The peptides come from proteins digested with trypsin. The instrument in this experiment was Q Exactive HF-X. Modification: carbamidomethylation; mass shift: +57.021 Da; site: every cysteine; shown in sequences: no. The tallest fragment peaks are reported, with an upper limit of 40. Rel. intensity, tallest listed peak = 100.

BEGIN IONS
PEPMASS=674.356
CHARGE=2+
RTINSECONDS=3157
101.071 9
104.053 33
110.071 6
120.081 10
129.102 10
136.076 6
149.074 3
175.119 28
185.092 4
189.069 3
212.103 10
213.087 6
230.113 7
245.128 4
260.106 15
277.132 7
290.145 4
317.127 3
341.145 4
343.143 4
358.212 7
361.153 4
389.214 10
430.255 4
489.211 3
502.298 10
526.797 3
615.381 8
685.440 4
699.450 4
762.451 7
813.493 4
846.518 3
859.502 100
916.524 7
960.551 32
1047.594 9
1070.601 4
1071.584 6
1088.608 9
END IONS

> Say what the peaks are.
175.12 y1, 290.15 y2, 389.21 y3, 502.30 y4, 615.38 y5, 762.45 y6, 859.50 y7, 430.26 y7^2, 960.55 y8, 1088.61 y9, 260.11 b3, 489.21 b5, 1070.60 y9-18, 1071.58 y9-17, 101.07 a2, 189.07 GM internal, 212.10 QT-18 internal, 230.11 QT internal, 245.13 PF internal, 317.13 GMQ internal, 343.14 MQT-18 internal, 358.21 PFL internal, 361.15 MQT internal, 104.05 imm. M, 120.08 imm. F

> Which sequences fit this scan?
AGMQTPFLIVDR - 99%

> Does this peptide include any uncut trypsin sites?
No.

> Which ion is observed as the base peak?
Peak at m/z 859.502, assigned y7: the last 7 residues (PFLIVDR), charge 1+.